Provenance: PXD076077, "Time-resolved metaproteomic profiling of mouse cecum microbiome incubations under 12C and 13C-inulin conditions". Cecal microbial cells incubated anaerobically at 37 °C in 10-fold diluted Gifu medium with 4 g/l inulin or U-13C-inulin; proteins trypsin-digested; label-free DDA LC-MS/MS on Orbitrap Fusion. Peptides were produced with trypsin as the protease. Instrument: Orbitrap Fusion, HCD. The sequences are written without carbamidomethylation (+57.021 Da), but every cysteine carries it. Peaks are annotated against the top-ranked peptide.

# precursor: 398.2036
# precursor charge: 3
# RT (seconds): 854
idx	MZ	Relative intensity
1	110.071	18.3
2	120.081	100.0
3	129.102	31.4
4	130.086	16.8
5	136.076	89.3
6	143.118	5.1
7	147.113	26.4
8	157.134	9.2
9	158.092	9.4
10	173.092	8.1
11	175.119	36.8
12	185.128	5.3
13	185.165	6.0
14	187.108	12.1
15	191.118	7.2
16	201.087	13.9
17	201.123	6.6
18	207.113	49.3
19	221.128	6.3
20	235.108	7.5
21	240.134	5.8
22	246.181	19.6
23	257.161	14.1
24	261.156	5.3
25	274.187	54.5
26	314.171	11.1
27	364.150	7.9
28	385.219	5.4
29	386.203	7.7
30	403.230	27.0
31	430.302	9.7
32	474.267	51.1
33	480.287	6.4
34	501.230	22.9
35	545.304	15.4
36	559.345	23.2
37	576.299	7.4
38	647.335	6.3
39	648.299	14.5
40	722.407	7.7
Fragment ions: 175.12 y1, 274.19 y2, 403.23 y3, 474.27 y4, 545.30 y5, 257.16 b2, 386.20 b3, 501.23 b4, 648.30 b5, 158.09 y1-NH3, 385.22 y3-H2O, 240.13 b2-NH3, 120.08 b2-H2O++, 173.09 internal AE-CO, 201.09 internal AE
Leading candidate: KQEDFAAEVR (confident, 99%)
Modifications: none
Theoretical neutral mass: 1191.5884 Da
Mass error: +0.5 ppm
Bond coverage: 8 of 9
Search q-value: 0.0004
Observed mass: 1191.589 Da
Order not shown by the fragments: K1-Q2